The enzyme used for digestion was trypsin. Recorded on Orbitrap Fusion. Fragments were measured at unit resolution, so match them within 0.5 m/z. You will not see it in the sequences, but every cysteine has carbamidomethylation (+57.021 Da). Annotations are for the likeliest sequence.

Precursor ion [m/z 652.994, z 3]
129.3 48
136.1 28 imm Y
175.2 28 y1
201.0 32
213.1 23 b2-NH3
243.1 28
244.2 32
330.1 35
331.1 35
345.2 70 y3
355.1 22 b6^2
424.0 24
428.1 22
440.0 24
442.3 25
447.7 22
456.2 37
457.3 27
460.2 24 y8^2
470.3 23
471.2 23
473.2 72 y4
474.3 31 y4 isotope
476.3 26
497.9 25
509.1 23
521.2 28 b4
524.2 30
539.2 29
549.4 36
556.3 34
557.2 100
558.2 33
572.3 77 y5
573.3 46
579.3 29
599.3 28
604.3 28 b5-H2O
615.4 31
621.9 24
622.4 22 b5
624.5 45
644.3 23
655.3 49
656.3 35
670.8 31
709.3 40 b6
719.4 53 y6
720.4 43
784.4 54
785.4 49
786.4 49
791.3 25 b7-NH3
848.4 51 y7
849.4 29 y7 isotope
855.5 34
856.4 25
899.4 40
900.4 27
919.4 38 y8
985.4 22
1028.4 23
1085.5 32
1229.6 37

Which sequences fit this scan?
TKYQTSVTEAEM[Oxidation]VQAVR
Match confidence: near certain, 99%
Competing matches: n/a